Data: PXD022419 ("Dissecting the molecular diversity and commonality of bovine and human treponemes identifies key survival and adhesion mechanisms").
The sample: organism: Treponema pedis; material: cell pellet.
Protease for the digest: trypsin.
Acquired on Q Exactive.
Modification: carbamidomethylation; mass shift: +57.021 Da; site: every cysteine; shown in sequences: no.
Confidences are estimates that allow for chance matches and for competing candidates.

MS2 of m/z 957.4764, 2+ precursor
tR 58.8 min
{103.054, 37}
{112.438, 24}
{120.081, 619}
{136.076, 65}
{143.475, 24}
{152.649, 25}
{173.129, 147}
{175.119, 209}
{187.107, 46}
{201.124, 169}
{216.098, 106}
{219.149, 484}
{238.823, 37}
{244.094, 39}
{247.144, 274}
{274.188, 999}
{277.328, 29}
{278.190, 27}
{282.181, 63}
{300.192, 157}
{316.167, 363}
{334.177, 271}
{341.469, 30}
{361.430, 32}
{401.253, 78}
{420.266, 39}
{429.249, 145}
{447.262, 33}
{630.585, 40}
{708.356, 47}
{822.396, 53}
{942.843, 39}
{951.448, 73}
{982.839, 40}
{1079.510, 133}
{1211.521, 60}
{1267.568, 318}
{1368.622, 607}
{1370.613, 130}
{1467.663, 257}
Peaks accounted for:
175.119 → y1
274.188 → y2
708.356 → y6
822.396 → y7
951.448 → y8
1079.510 → y9
1267.568 → y11
1368.622 → y12
1467.663 → y13
247.144 → b2
334.177 → b3
447.262 → b4
316.167 → b3-H2O
429.249 → b4-H2O
219.149 → a2
173.129 → internal-SL-CO
187.107 → internal-VS
201.124 → internal-SL
216.098 → internal-NT
244.094 → internal-EN
282.181 → internal-VSL-H2O
300.192 → internal-VSL
120.081 → imm. F
Suggested sequence: FVSLVTGMQENTFADVR
Posterior probability: 99%
PTMs: none
Chemical formula: C84H132N22O27S
Cleavages seen: 11 of 16
Observed mass: 1912.938 Da